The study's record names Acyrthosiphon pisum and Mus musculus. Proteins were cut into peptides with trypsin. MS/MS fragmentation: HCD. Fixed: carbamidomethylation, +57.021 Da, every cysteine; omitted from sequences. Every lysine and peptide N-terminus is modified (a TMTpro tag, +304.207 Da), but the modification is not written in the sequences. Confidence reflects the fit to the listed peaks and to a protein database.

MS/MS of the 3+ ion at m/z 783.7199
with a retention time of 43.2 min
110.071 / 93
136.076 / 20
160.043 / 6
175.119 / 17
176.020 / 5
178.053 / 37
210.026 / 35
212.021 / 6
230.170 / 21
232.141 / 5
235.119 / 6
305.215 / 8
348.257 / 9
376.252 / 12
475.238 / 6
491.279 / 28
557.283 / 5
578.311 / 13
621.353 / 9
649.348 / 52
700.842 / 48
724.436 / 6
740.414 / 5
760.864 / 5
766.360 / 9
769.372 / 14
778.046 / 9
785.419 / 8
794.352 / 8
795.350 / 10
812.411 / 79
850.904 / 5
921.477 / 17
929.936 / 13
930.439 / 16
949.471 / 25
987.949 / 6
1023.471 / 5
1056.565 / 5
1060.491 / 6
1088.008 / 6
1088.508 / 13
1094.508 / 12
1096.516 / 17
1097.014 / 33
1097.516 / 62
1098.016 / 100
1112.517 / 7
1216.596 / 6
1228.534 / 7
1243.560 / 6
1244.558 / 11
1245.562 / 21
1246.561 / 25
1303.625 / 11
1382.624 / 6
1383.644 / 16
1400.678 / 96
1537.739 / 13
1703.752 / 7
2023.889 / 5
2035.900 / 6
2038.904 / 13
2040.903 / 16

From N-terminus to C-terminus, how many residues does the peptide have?
15 amino acid residues.

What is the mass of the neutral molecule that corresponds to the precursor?
With 1.00728 as the proton mass, (m/z − 1.00728) × 3 = 2348.138 Da.

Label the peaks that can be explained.
| m/z | ion |
|---|---|
| 175.12 | y1 |
| 232.14 | y2 |
| 1056.57 | y6 |
| 1216.60 | y7 |
| 1303.63 | y8 |
| 1400.68 | y9 |
| 700.84 | y9(2+) |
| 1537.74 | y10 |
| 769.37 | y10(2+) |
| 850.90 | y11(2+) |
| 929.94 | y13(2+) |
| 376.25 | b1 |
| 491.28 | b2 |
| 578.31 | b3 |
| 649.35 | b4 |
| 812.41 | b5 |
| 949.47 | b6 |
| 475.24 | b6(2+) |
| 1383.64 | y9-NH3 |
| 760.86 | y10-NH3(2+) |
| 348.26 | a1 |
| 621.35 | a4 |
| 921.48 | a6 |
| 778.05 | precursor-NH3(3+) |
| 235.12 | int. HP |
| 110.07 | imm(H) |
| 136.08 | imm(Y) |
| 305.22 | tag ion |
| 930.44 | y13(2+) iso1 |

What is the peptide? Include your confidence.
ADSAYHPSCTCKMGR (almost certain)

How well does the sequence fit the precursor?
By calculation the m/z is 783.7180, which means an error of +2.5 ppm.

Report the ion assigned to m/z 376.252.
Ion b1 is the peak at m/z 376.252: the first residue (A), charge 1+.

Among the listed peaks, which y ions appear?
y1, y2, y6, y7, y8, y9, y10, y11 and y13.